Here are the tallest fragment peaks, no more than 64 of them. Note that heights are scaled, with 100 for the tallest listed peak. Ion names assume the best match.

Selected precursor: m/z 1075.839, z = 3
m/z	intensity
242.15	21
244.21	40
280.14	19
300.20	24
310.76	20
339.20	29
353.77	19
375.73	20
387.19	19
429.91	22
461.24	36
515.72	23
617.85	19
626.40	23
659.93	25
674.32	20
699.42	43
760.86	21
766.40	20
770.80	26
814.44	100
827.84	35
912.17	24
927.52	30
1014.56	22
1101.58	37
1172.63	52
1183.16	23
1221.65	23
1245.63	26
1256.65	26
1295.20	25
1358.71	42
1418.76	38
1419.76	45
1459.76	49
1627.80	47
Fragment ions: {"814.44": "y7", "927.52": "y8", "1014.56": "y9", "1101.58": "y10", "1172.63": "y11", "1358.71": "y12", "1459.76": "y13", "770.80": "b13^2+"}
Candidates:
* GM[Oxidation]DNSRSEEEIEM[Oxidation]LLTWASSLPSLNVER (prob. 0.90)
Mods: oxidation on M2 and oxidation on M13 | Elemental formula: C134H217N37O51S2 | Monoisotopic mass: 3224.4966 Da | Explained intensity: 32% | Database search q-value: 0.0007 | Neutral mass: 3224.495 Da | Residues the ladder does not order: G1-M13, P22-R28

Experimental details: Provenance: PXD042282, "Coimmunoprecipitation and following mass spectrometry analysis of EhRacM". Derived from Entamoeba histolytica HM-1:IMSS. Conditions of this sample: strain: HM-1:IMSS; material: trophozoites; genotype: empty vector (pEhEx-HA mock); treatment: DSP crosslinking; medium: BIS medium; extract: anti-HA co-immunoprecipitation eluate. Digested with trypsin. For these measurements the instrument was Orbitrap Fusion Lumos.